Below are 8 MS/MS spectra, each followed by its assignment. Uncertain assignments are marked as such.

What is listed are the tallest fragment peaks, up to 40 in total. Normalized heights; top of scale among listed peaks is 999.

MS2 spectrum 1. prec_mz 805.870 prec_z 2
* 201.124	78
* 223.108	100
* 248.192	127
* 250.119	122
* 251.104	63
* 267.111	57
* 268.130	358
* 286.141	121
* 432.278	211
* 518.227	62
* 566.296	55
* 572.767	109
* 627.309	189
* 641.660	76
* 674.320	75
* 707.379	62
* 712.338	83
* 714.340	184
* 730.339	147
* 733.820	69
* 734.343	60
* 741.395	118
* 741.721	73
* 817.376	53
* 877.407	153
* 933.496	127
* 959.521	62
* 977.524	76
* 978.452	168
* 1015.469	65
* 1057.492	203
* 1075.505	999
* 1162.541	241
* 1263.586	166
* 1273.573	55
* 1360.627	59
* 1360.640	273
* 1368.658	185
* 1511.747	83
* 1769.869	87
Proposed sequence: YSPTSPTYSPTT[+79.9663]PK[+4.0251]
Estimated probability: 0.85
Other possibilities: YSPTSPTYSPT[+79.9663]TPK[+4.0251] [0.10]
The doubt is over which residue is modified.
Backbone bonds with an ion: 9 of 13
From protein: DNA-directed RNA polymerase II subunit RPB1 (POLR2A, P24928)
Residues the ladder does not order: Y1-S2, P10-T12, P13-K14
Ions assigned, taking the likeliest candidate:
a2	223.108
y2	248.192
b2	251.104
int SPT-H2O	268.130
int SPT	286.141
y4-H3PO4	432.278
b5-H2O	518.227
y10-H2O 2+	572.767
y5	627.309
y6	714.340
b7	734.343
y7	877.407
y9-H3PO4	977.524
y8	978.452
y9-H2O	1057.492
y9	1075.505
y10	1162.541
y11	1263.586
y12	1360.640

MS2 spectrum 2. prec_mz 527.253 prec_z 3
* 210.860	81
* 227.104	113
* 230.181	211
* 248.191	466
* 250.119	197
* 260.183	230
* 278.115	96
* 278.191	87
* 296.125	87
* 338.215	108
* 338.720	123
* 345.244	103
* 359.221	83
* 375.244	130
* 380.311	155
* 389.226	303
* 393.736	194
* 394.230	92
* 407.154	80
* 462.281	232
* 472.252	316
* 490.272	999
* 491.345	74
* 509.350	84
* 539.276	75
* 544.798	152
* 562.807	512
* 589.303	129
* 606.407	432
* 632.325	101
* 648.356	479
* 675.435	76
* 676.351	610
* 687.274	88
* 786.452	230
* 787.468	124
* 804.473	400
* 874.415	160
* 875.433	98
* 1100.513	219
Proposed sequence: R[+6.0201]QEM[+15.9949]ESGITT[+79.9663]PPK[+4.0251]
Estimated probability: 0.25
Other possibilities: R[+6.0201]QEM[+15.9949]ESGIT[+79.9663]TPPK[+4.0251] [0.15]; R[+6.0201]QEM[+15.9949]ES[+79.9663]GITTPPK[+4.0251] [0.15]
The doubt is over which residue is modified.
Ions assigned, taking the likeliest candidate:
y2-H2O	230.181
y2	248.191
y3	345.244
y8-H3PO4 2+	393.736
y8-H3PO4	786.452

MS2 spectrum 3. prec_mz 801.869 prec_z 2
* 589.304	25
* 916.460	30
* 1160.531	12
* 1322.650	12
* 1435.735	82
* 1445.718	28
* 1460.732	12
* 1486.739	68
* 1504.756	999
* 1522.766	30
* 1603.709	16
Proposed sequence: S[+79.9663]LR[+6.0201]EDQQSFTGSR[+6.0201]
Estimated probability: 0.90
Backbone bonds with an ion: 4 of 12
From protein: Linker for activation of T-cells family member 2 (LAT2, Q9GZY6)
Residues the ladder does not order: E4-D5, Q6-R13
Ions assigned:
b5-H3PO4	589.304
y8	916.460
y10	1160.531
y11	1322.650
y12	1435.735

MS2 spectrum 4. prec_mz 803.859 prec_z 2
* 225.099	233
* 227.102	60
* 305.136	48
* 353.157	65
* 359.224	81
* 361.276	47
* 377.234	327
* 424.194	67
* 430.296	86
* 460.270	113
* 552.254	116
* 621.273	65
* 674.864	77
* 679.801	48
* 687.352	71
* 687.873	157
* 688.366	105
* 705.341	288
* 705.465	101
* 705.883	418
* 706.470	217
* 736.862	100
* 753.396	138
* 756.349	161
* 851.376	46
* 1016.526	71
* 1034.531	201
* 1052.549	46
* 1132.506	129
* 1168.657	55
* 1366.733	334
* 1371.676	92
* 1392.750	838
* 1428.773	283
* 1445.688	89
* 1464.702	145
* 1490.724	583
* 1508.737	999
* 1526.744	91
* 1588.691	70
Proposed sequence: HSQAQS[+79.9663]K[+4.0251]PTT[+79.9663]PEK[+4.0251]
Estimated probability: 0.95
Backbone bonds with an ion: 6 of 12
From protein: Brefeldin A-inhibited guanine nucleotide-exchange protein 2 (ARFGEF2, Q9Y6D5)
Residues the ladder does not order: H1-S2, S6-K7, P8-T10, P11-K13
Ions assigned:
b2	225.099
b3	353.157
y3-H2O	359.224
y3	377.234
b4	424.194
y4-H3PO4	460.270
b5	552.254
b6-H3PO4	621.273
b12-H3PO4 2+	679.801
b7-H3PO4	753.396
y6	756.349
b7	851.376
b10-H3PO4	1132.506
y12-H3PO4	1371.676

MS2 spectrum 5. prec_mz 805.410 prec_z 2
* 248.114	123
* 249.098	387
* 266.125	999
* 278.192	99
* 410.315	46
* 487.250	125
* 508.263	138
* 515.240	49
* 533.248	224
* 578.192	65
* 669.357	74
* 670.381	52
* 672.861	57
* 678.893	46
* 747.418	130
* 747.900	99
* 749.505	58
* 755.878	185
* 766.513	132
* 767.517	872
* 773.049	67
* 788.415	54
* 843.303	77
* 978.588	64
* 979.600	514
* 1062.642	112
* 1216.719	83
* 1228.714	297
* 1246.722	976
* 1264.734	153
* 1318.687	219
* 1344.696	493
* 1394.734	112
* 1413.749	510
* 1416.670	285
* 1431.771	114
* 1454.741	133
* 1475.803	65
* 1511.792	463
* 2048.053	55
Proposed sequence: HQPST[+79.9663]PDPFLK[+4.0251]PR[+6.0201]
Estimated probability: 0.90
Backbone bonds with an ion: 5 of 12
From protein: Histone-lysine N-methyltransferase 2D (KMT2D, O14686)
Residues the ladder does not order: H1-Q2, P3-T5, P6-D7, P8-L10, P12-R13
Ions assigned:
b2-H2O	248.114
b2-NH3	249.098
b2	266.125
y2	278.192
y3	410.315
b5-H3PO4	533.248
y6	767.517
b7	843.303
y8	979.600
y9-H3PO4	1062.642
y11-H3PO4	1246.722
y11	1344.696
y12-H2O	1454.741

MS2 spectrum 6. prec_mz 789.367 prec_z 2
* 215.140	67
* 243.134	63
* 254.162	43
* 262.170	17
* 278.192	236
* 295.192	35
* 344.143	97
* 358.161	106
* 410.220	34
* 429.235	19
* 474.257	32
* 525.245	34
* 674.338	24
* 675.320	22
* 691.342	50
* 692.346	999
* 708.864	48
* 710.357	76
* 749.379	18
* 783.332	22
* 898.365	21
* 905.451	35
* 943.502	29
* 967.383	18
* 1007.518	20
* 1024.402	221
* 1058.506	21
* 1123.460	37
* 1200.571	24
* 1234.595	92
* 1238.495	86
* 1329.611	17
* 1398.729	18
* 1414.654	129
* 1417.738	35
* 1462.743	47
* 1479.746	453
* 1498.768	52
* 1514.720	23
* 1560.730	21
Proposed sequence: R[+6.0201]T[+79.9663]PTMPQEEAAEK[+4.0251]
Estimated probability: 0.85
Backbone bonds with an ion: 2 of 12
From protein: Isoform 2 of Cyclin-dependent kinase 12 (CDK12, Q9NYV4-2)
Residues the ladder does not order: R1-T2, P3-M5, P6-K13
Ions assigned:
y2-H2O	262.170
b2	344.143
y8	905.451
b9-H3PO4	1058.506
b11-H3PO4	1200.571
y11	1234.595
b12-H3PO4	1329.611

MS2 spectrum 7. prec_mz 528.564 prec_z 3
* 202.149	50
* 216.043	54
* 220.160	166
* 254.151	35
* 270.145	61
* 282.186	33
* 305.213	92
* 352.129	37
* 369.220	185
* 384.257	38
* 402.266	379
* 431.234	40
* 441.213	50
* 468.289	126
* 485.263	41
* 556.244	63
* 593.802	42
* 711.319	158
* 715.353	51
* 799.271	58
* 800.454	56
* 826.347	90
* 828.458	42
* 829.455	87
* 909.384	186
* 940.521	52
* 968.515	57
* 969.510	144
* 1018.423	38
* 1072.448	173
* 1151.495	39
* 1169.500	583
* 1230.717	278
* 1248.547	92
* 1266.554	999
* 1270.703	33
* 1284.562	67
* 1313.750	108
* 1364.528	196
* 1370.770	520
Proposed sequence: SK[+4.0251]PPYT[+79.9663]DY[+79.9663]VSTR[+6.0201]
Estimated probability: 0.95
Backbone bonds with an ion: 6 of 11
From protein: Serine/threonine-protein kinase ICK (CILK1, Q9UPZ9)
Residues the ladder does not order: S1-K2, P3-T6, T11-R12
Ions assigned:
b2-H2O	202.149
immonium Y(ph)	216.043
b2	220.160
y2	282.186
y3	369.220
y4	468.289
y5	711.319
y6	826.347
y7-H3PO4	909.384
b8-H3PO4	1018.423
y8-H3PO4	1072.448
y9-H3PO4	1169.500
y10-H3PO4	1266.554
y10	1364.528

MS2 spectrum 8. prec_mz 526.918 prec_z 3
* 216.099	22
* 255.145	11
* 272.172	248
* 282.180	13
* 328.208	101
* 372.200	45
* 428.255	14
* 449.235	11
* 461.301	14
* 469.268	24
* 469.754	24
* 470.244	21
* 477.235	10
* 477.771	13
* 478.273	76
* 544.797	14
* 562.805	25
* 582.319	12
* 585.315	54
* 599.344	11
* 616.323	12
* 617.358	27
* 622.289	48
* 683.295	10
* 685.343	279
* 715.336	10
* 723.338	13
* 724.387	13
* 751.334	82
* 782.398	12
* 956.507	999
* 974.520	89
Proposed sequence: R[+6.0201]SQEDEISS[+79.9663]PVNK[+4.0251]
Estimated probability: 0.60
Other possibilities: R[+6.0201]SQEDEIS[+79.9663]SPVNK[+4.0251] [0.25]
The doubt is over which residue is modified.
From protein: Telomere-associated protein RIF1 (RIF1, Q5UIP0)
Ions assigned, taking the likeliest candidate:
y4	461.301
y6-H3PO4	617.358
b5	622.289
y6	715.336
a6	723.338
b6	751.334
y9-H3PO4	974.520

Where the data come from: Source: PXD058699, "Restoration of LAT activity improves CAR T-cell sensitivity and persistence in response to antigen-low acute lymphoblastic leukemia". Biological source: Homo sapiens. The study asks why CD22BBz CAR T-cells respond poorly to antigen-low leukemia, using SILAC phosphoproteomics. CD22BBz CAR Jurkat cells were co-incubated for 15 minutes with NALM6 cells expressing wild-type or low CD22. Heavy and light CAR-Jurkat cells were mixed per replicate, with label-flip in two of four replicates. Protease: trypsin. Analysis was carried out on Q Exactive HF-X. Processing: isotope clusters collapsed and converted to charge 1; other peaks left as measured.